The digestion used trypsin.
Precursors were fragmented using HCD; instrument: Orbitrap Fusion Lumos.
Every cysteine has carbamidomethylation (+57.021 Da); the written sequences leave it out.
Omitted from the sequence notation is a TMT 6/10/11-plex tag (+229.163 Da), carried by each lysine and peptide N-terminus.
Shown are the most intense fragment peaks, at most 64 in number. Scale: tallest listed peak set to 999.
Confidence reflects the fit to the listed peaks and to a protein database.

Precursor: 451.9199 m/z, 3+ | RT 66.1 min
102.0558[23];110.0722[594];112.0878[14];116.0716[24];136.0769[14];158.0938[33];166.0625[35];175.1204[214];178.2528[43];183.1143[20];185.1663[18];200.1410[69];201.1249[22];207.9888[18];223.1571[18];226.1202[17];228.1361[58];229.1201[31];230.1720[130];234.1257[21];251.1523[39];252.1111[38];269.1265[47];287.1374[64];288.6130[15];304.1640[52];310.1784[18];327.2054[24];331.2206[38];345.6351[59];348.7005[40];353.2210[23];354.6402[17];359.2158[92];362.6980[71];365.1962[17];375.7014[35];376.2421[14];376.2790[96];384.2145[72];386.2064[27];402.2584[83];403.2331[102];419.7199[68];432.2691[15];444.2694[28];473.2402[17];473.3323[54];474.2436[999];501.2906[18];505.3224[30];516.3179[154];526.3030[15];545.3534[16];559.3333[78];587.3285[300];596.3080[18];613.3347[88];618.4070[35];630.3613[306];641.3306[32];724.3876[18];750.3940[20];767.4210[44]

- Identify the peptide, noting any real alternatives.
    EDIHNLVER (near certain, 99%)

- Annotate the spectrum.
  102.06  Imm-E
110.07  Imm-H
112.09  Imm-R-NH3
158.09  y1-NH3
175.12  y1
200.14  NL-CO internal
201.12  DI-CO internal
223.16  IH-CO internal
228.14  NL internal
229.12  DI internal
230.17  intact tag
251.15  IH internal
252.11  HN internal
287.14  y2-NH3
304.16  y2
327.21  NLV internal
331.22  a1
359.22  b1
362.70  b4++
365.20  IHN internal
375.70  y6-NH3++
384.21  y6++
386.21  y3-NH3
403.23  y3
419.72  b5++
474.24  b2
516.32  y4
559.33  a3
587.33  b3
613.33  y5-NH3
630.36  y5
724.39  b4
750.39  y6-NH3
767.42  y6

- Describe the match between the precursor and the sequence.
  The deviation from the calculated m/z of 451.9156 is +9.4 ppm.

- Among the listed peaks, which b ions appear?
  b1, b2, b3, b4 and b5.

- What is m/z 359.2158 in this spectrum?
  The m/z 359.2158 peak is b1, meaning the first residue (E), charge 1+.

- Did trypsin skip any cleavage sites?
  There are none.